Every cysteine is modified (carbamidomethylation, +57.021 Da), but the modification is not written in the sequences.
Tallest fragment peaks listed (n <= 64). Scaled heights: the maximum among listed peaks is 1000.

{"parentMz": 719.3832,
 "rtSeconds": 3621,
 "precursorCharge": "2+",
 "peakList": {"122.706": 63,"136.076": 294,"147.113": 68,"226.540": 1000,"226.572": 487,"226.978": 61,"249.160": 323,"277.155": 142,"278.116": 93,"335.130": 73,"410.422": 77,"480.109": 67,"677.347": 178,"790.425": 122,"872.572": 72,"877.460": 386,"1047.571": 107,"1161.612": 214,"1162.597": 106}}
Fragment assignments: 147.113 y1; 677.347 y6; 790.425 y7; 877.460 y8; 1047.571 y10; 1161.612 y11; 277.155 b2; 249.160 a2; 278.116 int. YN; 136.076 imm Y
First choice: IYNGLSLTDSNLK - 99%
PTMs: none | Formula: C63H104N16O22 | Monoisotopic mass: 1436.7511 Da | Share of listed intensity explained: 49% | Backbone bonds with an ion: 6 of 12 | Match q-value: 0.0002 | Protein: Ig-like domain-containing protein (SAMN02745226_01889, A0A1M7TDV6) | Location: 694-706 | Taxon: Fervidobacterium gondwanense

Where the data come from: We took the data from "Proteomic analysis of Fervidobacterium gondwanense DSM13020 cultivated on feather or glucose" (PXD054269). organism=Fervidobacterium gondwanense DSM 13020. The study asks which enzymes thermophilic Fervidobacterium strains use to degrade feather keratin, comparing cells grown on chicken feather or glucose as sole carbon source. This dataset covers the non-keratinolytic strain F. gondwanense DSM 13020, used as a negative control, with both cellular proteome and exoproteome analysed by label-free shotgun proteomics. Conditions of this sample: strain: DSM 13020; genome: CP126501. Cleaved with trypsin. Instrument = Orbitrap Exploris 480.